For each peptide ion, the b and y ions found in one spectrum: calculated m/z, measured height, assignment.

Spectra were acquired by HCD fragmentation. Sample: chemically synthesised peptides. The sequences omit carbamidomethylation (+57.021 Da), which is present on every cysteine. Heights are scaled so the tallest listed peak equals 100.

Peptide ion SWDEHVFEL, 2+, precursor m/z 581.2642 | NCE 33
132.102	100	y1
261.145	8	y2
274.119	74	b2
328.127	7	b5^2
377.661	8	b6^2
389.146	9	b3
408.213	4	y3
518.188	6	b4
644.340	12	y5
655.247	87	b5
754.315	92	b6
773.383	6	y6
888.410	47	y7
901.384	49	b7
1030.427	32	b8

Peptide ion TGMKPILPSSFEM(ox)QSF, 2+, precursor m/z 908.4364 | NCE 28
159.076	2	b2
166.086	11	y1
253.118	7	y2
290.117	7	b3
381.177	9	y3
418.212	11	b4
515.265	5	b5
528.212	12	y4
628.349	24	b6
644.834	4	b12^2
657.255	3	y5
718.352	5	b13^2
741.433	100	b7
782.381	2	b14^2
804.323	2	y6
825.897	5	b15^2
838.486	5	b8
925.518	9	b9
978.387	2	y8
1012.550	10	b10
1075.440	42	y9
1159.618	12	b11
1188.524	7	y10
1288.661	20	b12
1398.661	5	y12
1435.696	11	b13

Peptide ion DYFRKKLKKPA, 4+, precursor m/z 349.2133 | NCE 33
187.108	71	y2
278.694	6	y5^2
279.098	2	b2
315.203	14	y3
323.562	6	y8^3
342.742	4	y6^2
372.585	100	y9^3
406.789	2	y7^2
426.940	40	y10^3
443.298	8	y4
484.840	2	y8^2
540.322	1	b8^2
556.382	5	y5
558.374	7	y9^2
604.369	2	b9^2
684.477	1	y6
1079.636	1	b8

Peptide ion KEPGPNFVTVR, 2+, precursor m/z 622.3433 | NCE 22
175.119	2	y1
258.145	8	b2
274.187	1	y2
355.198	1	b3
375.235	2	y3
412.219	1	b4
416.737	1	y7^2
445.248	2	y8^2
474.303	2	y4
493.775	100	y9^2
558.296	17	y10^2
621.372	1	y5
832.468	2	y7
889.489	2	y8
986.542	41	y9
1069.568	1	b10
1115.584	4	y10

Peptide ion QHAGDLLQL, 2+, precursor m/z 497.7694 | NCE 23
132.102	19	y1
260.160	36	y2
266.125	2	b2
311.651	5	b6^2
368.193	38	b7^2
373.245	3	y3
432.222	36	b8^2
509.210	4	b5
622.294	77	b6
735.378	100	b7
863.437	25	b8

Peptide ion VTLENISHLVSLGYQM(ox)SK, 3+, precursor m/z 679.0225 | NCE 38
147.113	35	y1
201.123	100	b2
234.145	32	y2
381.180	43	y3
443.250	4	b4
447.738	7	b8^2
509.239	15	y4
557.293	5	b5
571.300	9	y10^2
639.829	12	y11^2
672.302	18	y5
729.324	56	y6
796.909	13	y14^2
842.408	16	y7
861.430	11	y15^2
894.468	6	b8
929.440	46	y8
1007.552	14	b9
1028.508	33	y9
1141.592	15	y10
1278.651	8	y11
1365.683	8	y12

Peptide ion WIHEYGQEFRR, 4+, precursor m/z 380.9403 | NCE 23
175.119	2	y1
219.118	1	b3^2
239.648	19	y3^2
283.640	1	b4^2
304.169	2	y4^2
319.163	1	y7^3
362.177	1	y8^3
368.198	3	y5^2
393.682	1	b6^2
396.709	31	y6^2
407.863	38	y9^3
437.230	2	b3
445.558	100	y10^3
478.241	20	y7^2
542.762	35	y8^2
566.272	1	b4
611.292	6	y9^2
786.357	1	b6

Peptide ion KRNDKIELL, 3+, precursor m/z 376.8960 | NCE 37
132.102	60	y1
245.186	4	y2
257.640	5	b4^2
285.203	5	b2
321.688	14	b5^2
378.230	14	b6^2
399.246	6	b3
442.751	8	b7^2
514.273	100	b4
642.368	33	b5
755.452	10	b6
884.495	6	b7

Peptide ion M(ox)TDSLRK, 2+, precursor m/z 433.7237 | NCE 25
147.113	65	y1
249.090	28	b2
252.169	5	y4^2
303.214	3	y2
360.206	17	y6^2
364.117	4	b3
416.298	5	y3
503.330	44	y4
618.357	100	y5
719.405	42	y6

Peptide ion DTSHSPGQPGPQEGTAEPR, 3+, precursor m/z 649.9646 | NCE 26
175.119	1	y1
217.082	1	b2
272.172	14	y2
287.153	1	y5^2
341.643	1	b7^2
401.214	2	y3
405.672	6	b8^2
441.173	3	b4
444.215	1	y8^2
454.199	3	b9^2
472.251	4	y4
482.710	7	b10^2
492.741	31	y9^2
521.252	2	y10^2
528.205	15	b5
531.236	2	b11^2
569.778	100	y11^2
573.299	4	y5
595.265	4	b12^2
630.321	21	y6
659.787	5	b13^2
682.279	4	b7
688.297	1	b14^2
710.844	1	y14^2
738.821	1	b15^2
754.360	1	y15^2
759.363	13	y7
774.340	1	b16^2
810.338	47	b8
838.861	1	b17^2
866.406	1	y17^2
887.422	3	y8
907.390	1	b9
964.412	11	b10
984.474	10	y9
1041.496	4	y10
1138.549	4	y11
1189.523	1	b12

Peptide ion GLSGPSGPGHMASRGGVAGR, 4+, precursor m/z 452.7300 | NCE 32
171.113	24	b2
175.119	18	y1
258.145	3	b3
303.178	2	y3
315.166	3	b4
366.858	5	y11^3
380.215	2	y8^2
412.219	2	b5
415.733	17	y9^2
418.216	20	y13^3
437.223	37	y14^3
466.234	31	y15^3
469.558	6	b16^3
481.253	31	y10^2
498.585	69	y16^3
499.251	25	b6
517.592	28	y17^3
546.602	12	y18^3
549.783	15	y11^2
578.294	21	y12^2
626.820	86	y13^2
646.812	8	b14^2
655.331	100	y14^2
698.847	90	y15^2
703.833	10	b16^2
747.373	16	y16^2

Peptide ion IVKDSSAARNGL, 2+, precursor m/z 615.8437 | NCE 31
213.160	9	b2
456.282	6	b4
509.767	100	y10^2
559.302	30	y11^2
601.342	12	y6
688.374	14	y7
775.406	37	y8
890.433	81	y9
1018.528	55	y10

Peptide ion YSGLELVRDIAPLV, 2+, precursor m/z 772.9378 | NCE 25
231.170	6	y2
251.103	3	b2
328.223	100	y3
399.260	15	y4
550.251	4	b5
573.811	7	b10^2
609.330	15	b11^2
657.856	29	b12^2
714.398	14	b13^2
783.472	7	y7
882.541	6	y8
995.625	10	y9
1033.531	4	b9
1124.667	8	y10
1146.615	22	b10
1217.652	100	b11